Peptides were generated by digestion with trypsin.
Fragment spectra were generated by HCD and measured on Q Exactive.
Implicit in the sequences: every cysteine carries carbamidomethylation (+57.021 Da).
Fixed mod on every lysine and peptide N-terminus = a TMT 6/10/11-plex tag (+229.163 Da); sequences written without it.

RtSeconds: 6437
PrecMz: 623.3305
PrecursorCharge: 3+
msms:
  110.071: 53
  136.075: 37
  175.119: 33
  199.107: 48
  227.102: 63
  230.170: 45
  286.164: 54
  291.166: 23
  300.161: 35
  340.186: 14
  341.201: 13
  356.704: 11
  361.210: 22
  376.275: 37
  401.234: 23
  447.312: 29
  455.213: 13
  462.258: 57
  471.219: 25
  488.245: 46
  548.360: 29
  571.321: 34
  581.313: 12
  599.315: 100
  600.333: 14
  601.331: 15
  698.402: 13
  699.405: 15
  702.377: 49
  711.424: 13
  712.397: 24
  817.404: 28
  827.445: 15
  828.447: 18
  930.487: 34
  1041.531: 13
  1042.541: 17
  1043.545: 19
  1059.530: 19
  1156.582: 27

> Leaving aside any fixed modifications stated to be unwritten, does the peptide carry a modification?
Modifications to report: none.

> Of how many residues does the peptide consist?
It has 14 residues.

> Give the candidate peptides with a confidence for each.
MTHLPELDTLPSER, probability 0.99

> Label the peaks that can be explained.
175.119: y1
488.245: y4
601.331: y5
702.377: y6
817.404: y7
930.487: y8
1059.530: y9
1156.582: y10
361.210: b1
462.258: b2
599.315: b3
300.161: b3++
712.397: b4
356.704: b4++
471.219: y4-NH3
571.321: a3
199.107: internal PE-CO
227.102: internal PE
340.186: internal LPE
455.213: internal PELD
110.071: imm(H)
230.170: cleaved tag
Looks chimeric with: GNPTVEVDLYTAK (3+, m/z 622.35): y1 376.275, b2 401.234, y2 447.312, y3 548.360, b5 698.402, y4 711.424, b6 827.445